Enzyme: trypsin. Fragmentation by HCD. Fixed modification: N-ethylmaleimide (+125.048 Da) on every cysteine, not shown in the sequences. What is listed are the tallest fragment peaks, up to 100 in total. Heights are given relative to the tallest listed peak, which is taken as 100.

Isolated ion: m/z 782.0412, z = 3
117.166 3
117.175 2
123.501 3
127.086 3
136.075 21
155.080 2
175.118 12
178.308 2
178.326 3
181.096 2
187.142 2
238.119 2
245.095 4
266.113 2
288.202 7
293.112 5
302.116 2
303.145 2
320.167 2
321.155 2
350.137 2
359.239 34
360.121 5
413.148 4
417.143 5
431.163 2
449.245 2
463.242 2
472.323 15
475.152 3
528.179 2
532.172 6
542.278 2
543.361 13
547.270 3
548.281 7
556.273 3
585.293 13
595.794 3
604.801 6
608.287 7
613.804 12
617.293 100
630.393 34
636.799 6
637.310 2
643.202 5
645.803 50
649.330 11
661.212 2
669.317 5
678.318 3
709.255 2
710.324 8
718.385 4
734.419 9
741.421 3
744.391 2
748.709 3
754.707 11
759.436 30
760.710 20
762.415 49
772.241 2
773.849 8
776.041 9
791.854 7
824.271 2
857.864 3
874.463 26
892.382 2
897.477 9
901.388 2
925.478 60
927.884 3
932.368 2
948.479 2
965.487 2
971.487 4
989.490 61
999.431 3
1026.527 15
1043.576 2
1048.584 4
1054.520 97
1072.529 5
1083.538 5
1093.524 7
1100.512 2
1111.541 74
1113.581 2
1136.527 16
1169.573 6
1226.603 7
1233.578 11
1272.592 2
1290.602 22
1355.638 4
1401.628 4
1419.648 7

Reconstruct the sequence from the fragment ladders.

For the precursor at m/z 782.0412 in charge state 3+, the neutral mass is 2343.102 Da.

y series read C-terminus first; origin at water plus a proton (19.018):
y1 175.118: +156.100 = R
y2 288.202: +113.084 = L/I
y3 359.239: +71.037 = A
y4 472.323: +113.084 = L/I
y5 543.361: +71.038 = A
y6 630.393: +87.032 = S
y7 759.436: +129.043 = E
y8 874.463: +115.027 = D
y9 989.490: +115.027 = D
y10 1136.527: +147.037 = M(+15.99)
y11 1233.578: +97.051 = P
y12 1290.602: +57.024 = G
y13 1419.648: +129.046 = E
Spacing between the final y ion and MH+: 924.46 = a gap of unknown composition

b-ion series, N-terminus onward, starting at 1.007 (a proton):
b? 548.281: +547.274 = a gap of unknown composition
b? 649.330: +101.049 = T
b? 762.415: +113.085 = L/I
b? 925.478: +163.063 = Y
b? 1054.520: +129.042 = E
b? 1111.541: +57.021 = G
b? 1355.638: +244.097 = a gap consistent with M(+15.99) + P

Putting the steps together: [gap 547.274]TLYEGPM(ox)DDESALALR. This is not a full sequence. Mass does not tell L from I, so L stands for either.

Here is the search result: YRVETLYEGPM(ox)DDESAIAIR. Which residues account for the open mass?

The gap of 547.274 is YRVE, calculated 547.275.
The whole peptide comes to 2343.105 Da, against 2343.102 measured.

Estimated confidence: 99%
Fragment annotation: int. GP-CO = 127.086 | imm(Y) = 136.075 | int. GP = 155.080 | y1+ = 175.118 | int. PM(ox) = 245.095 | y2+ = 288.202 | int. YE = 293.112 | int. GPM(ox) = 302.116 | b2-NH3+ = 303.145 | int. YEG = 350.137 | y3+ = 359.239 | int. PM(ox)D = 360.121 | int. GPM(ox)D = 417.143 | int. EGPM(ox) = 431.163 | b7++ = 463.242 | y4+ = 472.323 | int. PM(ox)DD = 475.152 | y5+ = 543.361 | b9-H2O++ = 547.270 | b4+ = 548.281 | b9++ = 556.273 | y11-CH4SO++ = 585.293 | b10-H2O++ = 595.794 | b10++ = 604.801 | y11-H2O++ = 608.287 | y12-CH4SO++ = 613.804 | y11++ = 617.293 | y6+ = 630.393 | y12-H2O++ = 636.799 | y12++ = 645.803 | b5+ = 649.330 | b11-H2O++ = 669.317 | b11++ = 678.318 | y13++ = 710.324 | a6+ = 734.419 | y7-H2O+ = 741.421 | y7+ = 759.436 | precursor-CH4SO+++ = 760.710 | b6+ = 762.415 | precursor-H2O+++ = 776.041 | y14++ = 791.854 | b14++ = 857.864 | y8+ = 874.463 | b15-H2O++ = 892.382 | a7+ = 897.477 | b15++ = 901.388 | b7+ = 925.478 | y9-H2O+ = 971.487 | y9+ = 989.490 | a8+ = 1026.527 | b8+ = 1054.520 | y10-CH4SO+ = 1072.529 | b9-H2O+ = 1093.524 | b9+ = 1111.541 | y10+ = 1136.527 | y11-CH4SO+ = 1169.573 | y12-CH4SO+ = 1226.603 | y11+ = 1233.578 | y12-H2O+ = 1272.592 | y12+ = 1290.602 | b11+ = 1355.638 | y13-H2O+ = 1401.628 | y13+ = 1419.648